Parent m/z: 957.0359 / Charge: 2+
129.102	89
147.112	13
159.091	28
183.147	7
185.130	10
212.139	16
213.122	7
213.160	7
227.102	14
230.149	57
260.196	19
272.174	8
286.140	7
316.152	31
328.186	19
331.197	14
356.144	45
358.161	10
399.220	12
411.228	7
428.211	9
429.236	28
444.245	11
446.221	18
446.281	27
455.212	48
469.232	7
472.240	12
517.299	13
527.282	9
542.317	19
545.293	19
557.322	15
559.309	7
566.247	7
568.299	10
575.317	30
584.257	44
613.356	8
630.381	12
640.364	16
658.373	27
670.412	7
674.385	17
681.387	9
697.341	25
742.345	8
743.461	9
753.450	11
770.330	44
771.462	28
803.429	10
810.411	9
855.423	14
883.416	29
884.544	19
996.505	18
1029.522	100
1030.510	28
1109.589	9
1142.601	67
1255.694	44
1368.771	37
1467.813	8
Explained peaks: 147.112 -> y1 +K, 260.196 -> y2 +I, 446.281 -> y3 +W, 575.317 -> y4 +E, 674.385 -> y5 +V, 803.429 -> y6 +E, 1029.522 -> y8 +PE, 1142.601 -> y9 +L, 1255.694 -> y10 +I, 1368.771 -> y11 +L, 230.149 -> b2 +TK, 331.197 -> b3 +T, 446.221 -> b4 +D, 545.293 -> b5 +V, 658.373 -> b6 +L, 771.462 -> b7 +I, 884.544 -> b8 +L, 129.102 -> y1-H2O, 212.139 -> b2-H2O, 213.122 -> b2-NH3, 428.211 -> b4-H2O, 527.282 -> b5-H2O, 640.364 -> b6-H2O, 753.450 -> b7-H2O, 517.299 -> a5, 630.381 -> a6, 743.461 -> a7, 213.160 -> int VL, 227.102 -> int PE, 316.152 -> int TDV, 328.186 -> int DVL, 356.144 -> int PEE, 358.161 -> int EEV, 429.236 -> int TDVL, 444.245 -> int KTDV, 455.212 -> int PEEV, 469.232 -> int LPEE, 584.257 -> int PEEVE, 770.330 -> int PEEVEW, 159.091 -> immonium W
Match: TKTDVLILPEEVEWIK (99%)
Elemental formula: C89H145N19O27
Monoisotopic mass: 1912.0557 Da
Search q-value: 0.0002
Neutral mass: 1912.057 Da

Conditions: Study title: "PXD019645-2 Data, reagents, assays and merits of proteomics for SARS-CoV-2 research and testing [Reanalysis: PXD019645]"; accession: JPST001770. The protease here was trypsin. Mass spectrometer: Orbitrap Fusion Lumos.